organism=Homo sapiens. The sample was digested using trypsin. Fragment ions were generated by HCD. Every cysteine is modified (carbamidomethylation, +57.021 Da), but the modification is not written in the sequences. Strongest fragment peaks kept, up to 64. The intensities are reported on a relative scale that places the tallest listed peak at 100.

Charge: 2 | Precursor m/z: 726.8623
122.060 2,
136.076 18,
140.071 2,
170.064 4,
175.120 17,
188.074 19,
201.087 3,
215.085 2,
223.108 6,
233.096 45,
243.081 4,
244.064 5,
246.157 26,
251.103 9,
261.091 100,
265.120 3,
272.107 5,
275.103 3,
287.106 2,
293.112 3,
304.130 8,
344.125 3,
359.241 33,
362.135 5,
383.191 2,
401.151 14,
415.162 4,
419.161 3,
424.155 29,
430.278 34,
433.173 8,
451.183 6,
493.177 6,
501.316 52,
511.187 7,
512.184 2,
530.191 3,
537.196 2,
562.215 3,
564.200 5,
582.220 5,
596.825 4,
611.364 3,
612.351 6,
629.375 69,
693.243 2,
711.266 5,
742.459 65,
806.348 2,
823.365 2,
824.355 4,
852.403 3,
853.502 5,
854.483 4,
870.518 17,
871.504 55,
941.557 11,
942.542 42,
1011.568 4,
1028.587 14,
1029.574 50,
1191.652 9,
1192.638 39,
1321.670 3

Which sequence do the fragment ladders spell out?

Charge 2+ and m/z 726.8623 put the neutral mass of the precursor at 1451.710 Da.

y ladder, read from the C-terminal end, beginning with water plus a proton (19.018):
y1 175.120: +156.102 = R
y2 246.157: +71.037 = A
y3 359.241: +113.084 = L/I
y4 430.278: +71.037 = A
y5 501.316: +71.038 = A
y6 629.375: +128.059 = Q
y7 742.459: +113.084 = L/I
y8 871.504: +129.045 = possibly E
y9 942.542: +71.038 = A
y10 1029.574: +87.032 = S
y11 1192.638: +163.064 = Y
y12 1321.670: +129.032 = E
From the end of the y ladder to the whole peptide (MH+): 131.05 = M

The b series is read from the N-terminus and starts from a proton (1.007):
b2 261.091: +260.084 = a gap that could be E + M
b3 424.155: +163.064 = Y
b4 511.187: +87.032 = S
b5 582.220: +71.033 = A
b6 711.266: +129.046 = possibly E
b7 824.355: +113.089 = L/I

That gives MEYSA{129.046}LQAALAR; these steps do not settle the rest. L = Leu or Ile.

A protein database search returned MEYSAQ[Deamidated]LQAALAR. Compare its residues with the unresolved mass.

The gap of 129.046 is Q[Deamidated], calculated 129.043.
Whole peptide: calculated 1451.708 Da, measured 1451.710.

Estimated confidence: 0.99
Peak annotations: 136.076 immonium Y, 175.120 y1+, 201.087 internal-AQ[Deamidated], 223.108 internal-YS-CO, 233.096 a2+, 243.081 b2-H2O+, 246.157 y2+, 251.103 internal-YS, 261.091 b2+, 265.120 internal-EY-CO, 275.103 internal-EY-H2O, 293.112 internal-EY, 359.241 y3+, 424.155 b3+, 430.278 y4+, 451.183 internal-EYSA, 493.177 b4-H2O+, 501.316 y5+, 511.187 b4+, 582.220 b5+, 596.825 y11++, 612.351 y6-NH3+, 629.375 y6+, 711.266 b6+, 742.459 y7+, 806.348 b7-H2O+, 824.355 b7+, 854.483 y8-NH3+, 871.504 y8+, 942.542 y9+, 1011.568 y10-H2O+, 1029.574 y10+, 1192.638 y11+, 1321.670 y12+